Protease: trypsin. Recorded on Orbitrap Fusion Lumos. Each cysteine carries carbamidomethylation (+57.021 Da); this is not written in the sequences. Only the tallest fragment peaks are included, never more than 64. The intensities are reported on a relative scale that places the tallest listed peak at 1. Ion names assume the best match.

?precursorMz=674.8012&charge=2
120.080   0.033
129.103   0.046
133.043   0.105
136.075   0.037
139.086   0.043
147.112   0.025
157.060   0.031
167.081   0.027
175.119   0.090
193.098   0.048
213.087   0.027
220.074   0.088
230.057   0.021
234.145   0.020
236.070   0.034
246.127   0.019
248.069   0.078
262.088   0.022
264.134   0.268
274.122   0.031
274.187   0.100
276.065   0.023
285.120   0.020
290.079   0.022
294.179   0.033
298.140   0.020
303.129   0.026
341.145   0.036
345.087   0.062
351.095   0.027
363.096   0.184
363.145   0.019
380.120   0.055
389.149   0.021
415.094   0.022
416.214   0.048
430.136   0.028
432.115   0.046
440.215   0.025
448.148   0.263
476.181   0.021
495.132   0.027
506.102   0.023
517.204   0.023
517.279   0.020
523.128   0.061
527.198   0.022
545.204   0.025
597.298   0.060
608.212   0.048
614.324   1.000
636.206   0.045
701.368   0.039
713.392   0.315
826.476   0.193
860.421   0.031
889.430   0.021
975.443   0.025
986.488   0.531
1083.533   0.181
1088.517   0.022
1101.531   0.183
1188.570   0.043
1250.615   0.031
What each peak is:
a1: 133.043
y1: 175.119
a2: 220.074
b2-H2O: 230.057
int. CL-CO: 246.127
b2: 248.069
int. CL: 274.122
y2: 274.187
int. DC: 276.065
int. PNE: 341.145
b3-H2O: 345.087
b3: 363.096
int. DCL: 389.149
int. VPNE: 440.215
int. SDCL: 476.181
a4: 495.132
b4: 523.128
y5-NH3: 597.298
a5: 608.212
y5: 614.324
b5: 636.206
y6: 713.392
y7: 826.476
y9-H2O: 1083.533
y9: 1101.531
y10: 1188.570
Rank 1: CSDCLVPNEVR
Estimated confidence: confident, 99%
PTMs: only the fixed ones
Molecular formula: C53H89N17O20S2
Error: -2.4 ppm
Cleavages seen: 8 of 10
Neutral mass: 1347.588 Da
Order not shown by the fragments: P7-E9